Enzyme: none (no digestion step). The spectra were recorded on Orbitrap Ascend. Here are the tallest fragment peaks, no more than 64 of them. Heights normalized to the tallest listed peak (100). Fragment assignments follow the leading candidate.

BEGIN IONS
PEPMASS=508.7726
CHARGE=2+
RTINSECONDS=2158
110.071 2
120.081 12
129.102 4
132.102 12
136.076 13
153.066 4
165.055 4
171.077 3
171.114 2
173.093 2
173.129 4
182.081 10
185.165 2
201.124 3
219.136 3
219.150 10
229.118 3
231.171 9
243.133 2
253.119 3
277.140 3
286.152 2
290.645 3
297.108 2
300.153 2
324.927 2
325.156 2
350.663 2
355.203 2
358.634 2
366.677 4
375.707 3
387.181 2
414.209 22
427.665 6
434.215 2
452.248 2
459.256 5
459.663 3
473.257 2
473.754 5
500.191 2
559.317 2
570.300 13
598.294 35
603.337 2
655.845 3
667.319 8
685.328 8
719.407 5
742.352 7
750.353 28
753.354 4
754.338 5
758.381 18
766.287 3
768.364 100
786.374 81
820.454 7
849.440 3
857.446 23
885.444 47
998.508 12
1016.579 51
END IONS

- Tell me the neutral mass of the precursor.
  That works out to 1015.531 Da: (m/z − 1.00728) × 2.

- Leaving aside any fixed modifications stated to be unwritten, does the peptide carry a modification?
  None.

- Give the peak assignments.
  768.364 b7-H2O
786.374 b7
885.444 b8
598.294 b5
857.446 a8
414.209 b3
758.381 a7
570.300 a5
132.102 y1
231.171 y2
667.319 b6-H2O
685.328 b6
173.129 internal TV-CO
201.124 internal TV
290.645 b5-H2O++
603.337 y6
434.215 b8-H2O++
286.152 b2

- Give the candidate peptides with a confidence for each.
  REQPSSTVL (high)

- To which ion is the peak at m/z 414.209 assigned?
  The peak at m/z 414.209 belongs to b3, i.e. the first 3 residues (REQ), charge 1+.

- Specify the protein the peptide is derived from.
  Upstream-binding protein 1 (UBP1, Q9NZI7), residues 436 to 444.

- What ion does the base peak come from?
  m/z 768.364 is labelled b7-H2O, which refers to the first 7 residues (REQPSST), charge 1+ after loss of water.

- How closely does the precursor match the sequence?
  Referenced to the computed m/z of 508.7722, the error is +0.8 ppm.